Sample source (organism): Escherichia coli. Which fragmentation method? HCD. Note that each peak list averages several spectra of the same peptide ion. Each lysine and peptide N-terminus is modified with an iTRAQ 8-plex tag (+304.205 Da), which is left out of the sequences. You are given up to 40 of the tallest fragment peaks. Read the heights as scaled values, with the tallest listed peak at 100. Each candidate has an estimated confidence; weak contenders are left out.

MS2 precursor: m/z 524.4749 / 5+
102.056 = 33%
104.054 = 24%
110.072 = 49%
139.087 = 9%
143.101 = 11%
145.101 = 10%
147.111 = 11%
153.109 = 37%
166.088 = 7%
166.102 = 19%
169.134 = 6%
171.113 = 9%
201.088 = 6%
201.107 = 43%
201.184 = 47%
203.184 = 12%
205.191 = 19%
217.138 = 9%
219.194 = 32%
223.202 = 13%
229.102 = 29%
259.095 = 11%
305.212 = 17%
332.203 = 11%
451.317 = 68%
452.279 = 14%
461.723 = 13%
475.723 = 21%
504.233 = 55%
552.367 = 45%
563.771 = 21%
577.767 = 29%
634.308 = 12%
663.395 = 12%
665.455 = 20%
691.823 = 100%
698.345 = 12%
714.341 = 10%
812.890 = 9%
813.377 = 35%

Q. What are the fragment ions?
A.
691.823	b(9)++
451.317	y(1)
504.233	b(6)++
110.072	immonium H
552.367	y(2)
201.107	int. PM-CO
813.377	b(4)
102.056	immonium E
577.767	b(7)++
229.102	int. PM
104.054	immonium M
475.723	b(5)++
665.455	y(3)
305.212	cleaved tag
452.279	b(1)
698.345	b(3)
634.308	b(8)++
812.890	b(11)++

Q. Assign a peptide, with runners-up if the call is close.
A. FMDDHGFLDIETPMLTK (99%)

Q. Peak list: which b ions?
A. b1, b3, b4, b5, b6, b7, b8, b9 and b11.

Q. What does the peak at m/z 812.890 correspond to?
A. Ion: b(11)++. m/z: 812.890. Corresponds to the first 11 residues (FMDDHGFLDIE), charge 2+.

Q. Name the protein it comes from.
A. Aspartate--tRNA ligase (aspS, P21889), residues 151 to 167.

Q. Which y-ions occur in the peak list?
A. y1, y2 and y3.